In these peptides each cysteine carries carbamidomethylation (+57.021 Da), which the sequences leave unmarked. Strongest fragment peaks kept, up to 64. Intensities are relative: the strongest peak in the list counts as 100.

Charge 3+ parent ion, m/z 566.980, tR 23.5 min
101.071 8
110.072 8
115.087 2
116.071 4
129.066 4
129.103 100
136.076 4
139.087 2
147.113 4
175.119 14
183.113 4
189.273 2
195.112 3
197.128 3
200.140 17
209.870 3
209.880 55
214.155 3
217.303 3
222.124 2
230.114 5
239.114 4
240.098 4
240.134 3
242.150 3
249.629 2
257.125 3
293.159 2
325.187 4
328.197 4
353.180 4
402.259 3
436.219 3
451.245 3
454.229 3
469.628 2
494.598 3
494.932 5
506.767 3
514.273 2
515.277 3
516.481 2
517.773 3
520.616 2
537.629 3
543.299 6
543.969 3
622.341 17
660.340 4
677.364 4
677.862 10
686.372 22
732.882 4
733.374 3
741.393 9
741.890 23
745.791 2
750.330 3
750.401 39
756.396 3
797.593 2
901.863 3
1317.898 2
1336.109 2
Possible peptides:
* AKQQLTQQLEEARR, almost certain, 99%
Modified residues: none; Elemental formula: C70H123N25O24; Intensity explained: 41%; Backbone bonds with an ion: 9 of 13; Neutral mass: 1697.918 Da
Peaks accounted for: y12++ 750.40 | y12-NH3++ 741.89 | y11++ 686.37 | y10++ 622.34 | b2 200.14 | y1 175.12 | y11-NH3++ 677.86 | y12-H2O++ 741.39 | Imm-Q 101.07 | y13+++ 543.30 | y11-H2O++ 677.36 | b3 328.20 | b2-NH3 183.11 | y5 660.34 | y3 402.26 | y8-NH3++ 506.77 | y7++ 451.25 | y6-NH3 756.40 | y8++ 515.28 | y4-NH3 514.27

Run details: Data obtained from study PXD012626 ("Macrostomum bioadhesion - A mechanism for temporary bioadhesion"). The sample material stems from Macrostomum lignano. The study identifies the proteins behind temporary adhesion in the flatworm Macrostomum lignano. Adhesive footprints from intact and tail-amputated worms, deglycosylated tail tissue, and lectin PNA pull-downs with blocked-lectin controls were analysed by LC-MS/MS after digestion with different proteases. Recorded for this sample: strain: DV1. The peptides result from digestion with trypsin. Note that the data were acquired on Q Exactive with HCD fragmentation.